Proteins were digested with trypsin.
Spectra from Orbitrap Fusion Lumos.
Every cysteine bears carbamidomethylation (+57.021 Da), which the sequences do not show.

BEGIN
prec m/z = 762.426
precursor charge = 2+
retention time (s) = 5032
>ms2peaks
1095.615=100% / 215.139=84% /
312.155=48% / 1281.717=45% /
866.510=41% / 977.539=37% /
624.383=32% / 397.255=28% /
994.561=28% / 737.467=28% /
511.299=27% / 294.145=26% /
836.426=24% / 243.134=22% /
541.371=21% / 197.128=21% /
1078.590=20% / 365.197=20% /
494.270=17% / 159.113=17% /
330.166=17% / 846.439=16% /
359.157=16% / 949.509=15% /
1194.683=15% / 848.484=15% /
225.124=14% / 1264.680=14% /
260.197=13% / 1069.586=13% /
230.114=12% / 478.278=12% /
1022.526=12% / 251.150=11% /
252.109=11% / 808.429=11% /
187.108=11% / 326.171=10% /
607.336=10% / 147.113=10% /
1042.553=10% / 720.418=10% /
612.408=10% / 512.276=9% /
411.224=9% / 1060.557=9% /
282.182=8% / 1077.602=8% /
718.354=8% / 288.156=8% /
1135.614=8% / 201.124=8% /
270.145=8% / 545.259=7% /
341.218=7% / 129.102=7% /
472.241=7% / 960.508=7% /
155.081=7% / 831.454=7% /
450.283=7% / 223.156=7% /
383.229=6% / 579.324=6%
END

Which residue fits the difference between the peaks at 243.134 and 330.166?
Spacing 87.032 -> serine (S), residue mass 87.032.

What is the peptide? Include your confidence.
1) EISVTQEILNHIK, confident, 99%

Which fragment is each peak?
1095.615 is y9+, 215.139 is a2+, 312.155 is b3-H2O+, 1281.717 is y11+, 866.510 is y7+, 977.539 is y8-NH3+, 624.383 is y5+, 397.255 is y3+, 994.561 is y8+, 737.467 is y6+, 511.299 is y4+, 243.134 is b2+, 1078.590 is y9-NH3+, 494.270 is y4-NH3+, 159.113 is int(SV-CO), 330.166 is b3+, 359.157 is int(TQE), 1194.683 is y10+, 225.124 is b2-H2O+, 1264.680 is y11-NH3+, 260.197 is y2+, 230.114 is int(TQ), 478.278 is int(ILNH), 251.150 is int(HI), 252.109 is int(NH), 187.108 is int(SV), 147.113 is y1+, 512.276 is b5-H2O+, 411.224 is b4-H2O+, 1077.602 is y9-H2O+, 288.156 is int(SVT), 201.124 is int(IS), 270.145 is int(SVT-H2O), 341.218 is int(ILN), 129.102 is y1-H2O+, 472.241 is int(TQEI), 223.156 is int(HI-CO)

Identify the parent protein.
Uncharacterized protein (g.21069, A0A1B6ENF8, Cuerna arida), residues 295 to 307 (not unique: other genes encoding it, 2).